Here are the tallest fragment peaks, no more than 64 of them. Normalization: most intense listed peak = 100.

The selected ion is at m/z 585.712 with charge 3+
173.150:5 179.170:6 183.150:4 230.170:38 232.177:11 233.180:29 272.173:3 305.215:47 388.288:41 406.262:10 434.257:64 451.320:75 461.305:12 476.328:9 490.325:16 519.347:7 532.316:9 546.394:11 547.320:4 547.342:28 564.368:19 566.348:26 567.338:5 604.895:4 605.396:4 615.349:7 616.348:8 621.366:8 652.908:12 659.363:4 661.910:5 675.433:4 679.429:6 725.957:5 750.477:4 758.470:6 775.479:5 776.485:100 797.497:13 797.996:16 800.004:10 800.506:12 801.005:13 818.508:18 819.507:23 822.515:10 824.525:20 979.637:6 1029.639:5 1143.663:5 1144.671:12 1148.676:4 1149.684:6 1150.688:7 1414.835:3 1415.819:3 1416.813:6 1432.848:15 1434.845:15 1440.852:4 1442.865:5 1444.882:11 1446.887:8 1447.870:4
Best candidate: (+304.21)-ELK(+304.21)PIDK(+304.21)
Confidence in the match: more likely than not
Close rivals: (+304.21)-ELK(+304.21)PLDK(+304.21) - less likely
I/L variants: identical fragment masses.
Explained peaks (top candidate):
451.32  y1+
566.35  y2+
679.43  y3+
776.49  y4+
604.90  y5++
434.26  b1+
547.34  b2+
979.64  b3+
490.33  b3++
652.91  b6++
758.47  y4-H2O+
406.26  a1+
519.35  a2+
305.22  whole tag
605.40  y5++ M+1

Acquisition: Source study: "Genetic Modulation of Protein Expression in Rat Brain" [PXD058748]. Organism(s): Rattus norvegicus. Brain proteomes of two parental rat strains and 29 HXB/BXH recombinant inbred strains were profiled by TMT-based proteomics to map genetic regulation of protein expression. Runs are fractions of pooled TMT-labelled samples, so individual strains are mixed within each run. Conditions of this sample: material: whole brain. Digestion protease: trypsin. Instrument: Orbitrap Fusion; fragmentation: HCD.